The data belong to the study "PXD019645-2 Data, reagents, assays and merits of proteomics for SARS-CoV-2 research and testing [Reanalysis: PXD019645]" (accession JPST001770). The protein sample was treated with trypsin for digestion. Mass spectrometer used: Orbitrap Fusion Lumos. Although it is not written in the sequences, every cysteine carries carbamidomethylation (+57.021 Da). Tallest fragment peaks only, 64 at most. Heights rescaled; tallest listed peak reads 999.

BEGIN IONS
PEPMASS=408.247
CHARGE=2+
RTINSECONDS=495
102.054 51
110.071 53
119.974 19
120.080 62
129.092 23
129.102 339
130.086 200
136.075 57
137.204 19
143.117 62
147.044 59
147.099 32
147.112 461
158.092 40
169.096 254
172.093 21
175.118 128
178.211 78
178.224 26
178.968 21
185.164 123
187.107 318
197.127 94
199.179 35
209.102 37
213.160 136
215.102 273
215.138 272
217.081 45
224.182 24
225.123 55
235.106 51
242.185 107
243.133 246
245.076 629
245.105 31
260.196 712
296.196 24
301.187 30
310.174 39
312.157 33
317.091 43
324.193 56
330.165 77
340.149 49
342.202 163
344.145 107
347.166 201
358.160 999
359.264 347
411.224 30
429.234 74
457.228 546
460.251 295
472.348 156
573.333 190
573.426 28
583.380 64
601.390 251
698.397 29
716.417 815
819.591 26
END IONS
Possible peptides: {"VDEIVLK": 0.99}
Elemental formula: C37H66N8O12
Intensity explained: 77%
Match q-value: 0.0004
Neutral mass: 814.479 Da
Residues whose order the peaks leave open: none
Peak assignments: 358.160 = internal DEI, 716.417 = y6, 260.196 = y2, 245.076 = internal DE, 457.228 = b4, 147.112 = y1, 359.264 = y3, 129.102 = y1-H2O, 187.107 = a2, 215.102 = b2, 215.138 = internal EI-CO, 601.390 = y5, 243.133 = internal EI, 130.086 = y1-NH3, 342.202 = internal EIV, 472.348 = y4, 213.160 = internal IV, 185.164 = internal IV-CO, 242.185 = y2-H2O, 344.145 = b3, 429.234 = a4, 583.380 = y5-H2O, 324.193 = internal EIV-H2O, 225.123 = internal EI-H2O, 102.054 = imm. E, 340.149 = internal DEI-H2O, 217.081 = internal DE-CO